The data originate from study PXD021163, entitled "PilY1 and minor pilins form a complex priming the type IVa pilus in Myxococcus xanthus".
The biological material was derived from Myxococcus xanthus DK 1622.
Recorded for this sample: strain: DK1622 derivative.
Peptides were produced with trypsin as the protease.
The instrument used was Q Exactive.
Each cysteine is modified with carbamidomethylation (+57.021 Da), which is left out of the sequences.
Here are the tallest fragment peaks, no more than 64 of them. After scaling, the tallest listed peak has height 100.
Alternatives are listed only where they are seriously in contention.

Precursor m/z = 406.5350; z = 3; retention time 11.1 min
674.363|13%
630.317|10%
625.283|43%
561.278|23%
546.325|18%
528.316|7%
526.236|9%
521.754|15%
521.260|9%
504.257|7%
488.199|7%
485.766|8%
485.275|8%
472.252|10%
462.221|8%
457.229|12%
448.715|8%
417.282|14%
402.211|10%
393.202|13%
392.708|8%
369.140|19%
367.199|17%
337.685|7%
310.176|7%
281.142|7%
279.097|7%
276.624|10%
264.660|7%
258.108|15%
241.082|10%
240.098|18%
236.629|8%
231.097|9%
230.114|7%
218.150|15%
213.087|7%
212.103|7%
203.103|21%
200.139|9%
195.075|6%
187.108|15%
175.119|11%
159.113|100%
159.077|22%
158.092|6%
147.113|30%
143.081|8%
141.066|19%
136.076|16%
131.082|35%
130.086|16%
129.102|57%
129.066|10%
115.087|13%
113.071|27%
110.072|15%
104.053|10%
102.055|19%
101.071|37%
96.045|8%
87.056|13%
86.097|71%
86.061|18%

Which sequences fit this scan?
#1 GTQEQLGHGYK: high, 99%

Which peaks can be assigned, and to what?
86.097 is Imm-L/I; 101.071 is Imm-Q; 102.055 is Imm-E; 110.072 is Imm-H; 129.102 is y1-H2O; 130.086 is y1-NH3; 131.082 is a2; 136.076 is Imm-Y; 141.066 is b2-H2O; 147.113 is y1; 159.077 is b2; 281.142 is y5(2+); 310.176 is y2; 337.685 is y6(2+); 367.199 is y3; 393.202 is y7-NH3(2+); 457.229 is y8-H2O(2+); 504.257 is y4; 521.260 is y9-H2O(2+); 521.754 is y9-NH3(2+); 561.278 is y5; 674.363 is y6

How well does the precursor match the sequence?
The error is -0.4 ppm relative to the theoretical m/z of 406.5352.

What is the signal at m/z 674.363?
Assignment for m/z 674.363: y6, i.e. the last 6 residues (LGHGYK), charge 1+.